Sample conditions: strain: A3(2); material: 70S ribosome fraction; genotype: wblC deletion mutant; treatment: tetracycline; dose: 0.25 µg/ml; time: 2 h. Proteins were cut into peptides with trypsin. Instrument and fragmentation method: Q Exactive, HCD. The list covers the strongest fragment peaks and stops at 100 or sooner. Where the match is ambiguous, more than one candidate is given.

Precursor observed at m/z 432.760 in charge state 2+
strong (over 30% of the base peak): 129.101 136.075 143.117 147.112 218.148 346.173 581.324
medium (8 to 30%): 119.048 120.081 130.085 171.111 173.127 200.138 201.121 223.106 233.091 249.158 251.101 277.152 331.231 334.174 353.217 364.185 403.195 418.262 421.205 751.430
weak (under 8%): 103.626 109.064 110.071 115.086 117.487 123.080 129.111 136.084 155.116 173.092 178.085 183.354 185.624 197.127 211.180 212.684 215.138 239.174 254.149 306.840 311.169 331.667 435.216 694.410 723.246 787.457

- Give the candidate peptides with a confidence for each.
  LGIYSLAK [0.99]

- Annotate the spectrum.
  - y1 +K, 147.112
- y2 +A, 218.148
- y3 +L, 331.231
- y4 +S, 418.262
- y5 +Y, 581.324
- y6 +I, 694.410
- y7 +G, 751.430
- b2 +LG, 171.111
- y1-H2O, 129.101
- y1-NH3, 130.085
- y2-H2O, 200.138
- y2-NH3, 201.121
- a2, 143.117
- internal-YS-CO, 223.106
- internal-YS-H2O, 233.091
- internal-IY-CO, 249.158
- internal-YS, 251.101
- internal-IY, 277.152
- internal-GIY, 334.174
- internal-IYS-H2O, 346.173
- internal-IYS, 364.185
- internal-GIYS, 421.205
- immonium Y, 136.075

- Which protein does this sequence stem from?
  Cytochrome bc1 complex cytochrome b subunit (qcrB, Q9X806), residues 29 to 36.